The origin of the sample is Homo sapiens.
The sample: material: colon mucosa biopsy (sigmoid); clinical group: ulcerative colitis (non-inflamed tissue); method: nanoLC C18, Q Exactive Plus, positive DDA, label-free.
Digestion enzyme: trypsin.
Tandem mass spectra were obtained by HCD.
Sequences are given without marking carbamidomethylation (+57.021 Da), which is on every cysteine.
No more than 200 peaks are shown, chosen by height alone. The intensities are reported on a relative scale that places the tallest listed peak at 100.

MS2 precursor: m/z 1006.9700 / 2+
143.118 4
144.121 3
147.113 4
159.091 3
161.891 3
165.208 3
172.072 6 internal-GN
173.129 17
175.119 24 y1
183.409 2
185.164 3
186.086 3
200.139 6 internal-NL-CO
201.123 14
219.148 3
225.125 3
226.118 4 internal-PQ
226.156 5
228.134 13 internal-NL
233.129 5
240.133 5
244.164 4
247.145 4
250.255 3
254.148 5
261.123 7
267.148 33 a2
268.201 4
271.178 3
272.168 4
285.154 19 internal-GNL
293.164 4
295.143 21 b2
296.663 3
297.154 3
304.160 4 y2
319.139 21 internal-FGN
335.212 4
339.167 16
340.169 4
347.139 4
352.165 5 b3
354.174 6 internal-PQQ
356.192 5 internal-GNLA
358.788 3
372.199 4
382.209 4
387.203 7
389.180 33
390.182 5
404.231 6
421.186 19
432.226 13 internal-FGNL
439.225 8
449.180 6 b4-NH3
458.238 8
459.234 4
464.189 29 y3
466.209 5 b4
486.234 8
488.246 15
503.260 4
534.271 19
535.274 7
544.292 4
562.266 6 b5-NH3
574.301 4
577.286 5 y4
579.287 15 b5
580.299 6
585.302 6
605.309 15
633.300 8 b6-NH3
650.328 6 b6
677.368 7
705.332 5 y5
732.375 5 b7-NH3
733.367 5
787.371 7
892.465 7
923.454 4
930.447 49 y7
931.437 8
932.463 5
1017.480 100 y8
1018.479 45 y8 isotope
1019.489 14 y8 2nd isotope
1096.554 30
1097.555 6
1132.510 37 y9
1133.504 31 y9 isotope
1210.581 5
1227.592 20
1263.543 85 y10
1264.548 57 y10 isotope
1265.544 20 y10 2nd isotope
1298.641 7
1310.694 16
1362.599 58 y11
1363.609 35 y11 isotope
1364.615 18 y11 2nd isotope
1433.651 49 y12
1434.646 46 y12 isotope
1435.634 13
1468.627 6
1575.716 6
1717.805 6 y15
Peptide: FFGNLAVMDSPQQICER selected as M+1, probability 90%
Mods: only the fixed ones; Formula: C87H134N24O27S2; Calculated mass: 2010.9292 Da; Cleavages seen: 14 of 16; Protein: 26S proteasome non-ATPase regulatory subunit 5 (PSMD5, Q16401); Position in protein: 276-292; Taxon: Homo sapiens; Order not shown by the fragments: P11-Q12